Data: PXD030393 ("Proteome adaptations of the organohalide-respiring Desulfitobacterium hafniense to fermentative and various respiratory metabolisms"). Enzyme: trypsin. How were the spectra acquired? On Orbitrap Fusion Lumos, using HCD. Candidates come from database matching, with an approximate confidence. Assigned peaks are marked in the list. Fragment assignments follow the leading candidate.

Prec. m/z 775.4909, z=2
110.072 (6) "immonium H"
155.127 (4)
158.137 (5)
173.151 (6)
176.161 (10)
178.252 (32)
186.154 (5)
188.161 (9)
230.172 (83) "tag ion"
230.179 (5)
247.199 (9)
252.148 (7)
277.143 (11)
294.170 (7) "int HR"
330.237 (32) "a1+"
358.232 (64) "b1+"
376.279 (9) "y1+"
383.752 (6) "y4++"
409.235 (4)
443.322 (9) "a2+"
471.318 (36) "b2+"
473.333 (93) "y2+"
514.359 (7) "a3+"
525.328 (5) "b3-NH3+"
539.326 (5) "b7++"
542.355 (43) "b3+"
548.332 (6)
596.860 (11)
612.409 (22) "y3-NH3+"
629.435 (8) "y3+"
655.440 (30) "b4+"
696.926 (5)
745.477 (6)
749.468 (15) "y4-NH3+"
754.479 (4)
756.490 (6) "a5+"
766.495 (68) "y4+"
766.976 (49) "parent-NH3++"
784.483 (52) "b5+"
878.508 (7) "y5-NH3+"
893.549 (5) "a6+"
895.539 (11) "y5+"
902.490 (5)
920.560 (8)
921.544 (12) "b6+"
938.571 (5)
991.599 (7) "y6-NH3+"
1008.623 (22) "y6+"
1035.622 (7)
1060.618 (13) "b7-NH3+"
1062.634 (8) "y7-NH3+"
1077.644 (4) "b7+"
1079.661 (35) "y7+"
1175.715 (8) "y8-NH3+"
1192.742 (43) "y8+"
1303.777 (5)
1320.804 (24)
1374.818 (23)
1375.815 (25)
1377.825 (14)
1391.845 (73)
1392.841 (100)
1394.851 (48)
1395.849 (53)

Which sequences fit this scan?
- [TMT6plex]-QLALEHRPK[TMT6plex] 99%

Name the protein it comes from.
Serine hydroxymethyltransferase (glyA, B8FZ69), residues 161 to 169.

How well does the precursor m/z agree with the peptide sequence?
The m/z calculates to 775.4826, so the error is +10.7 ppm.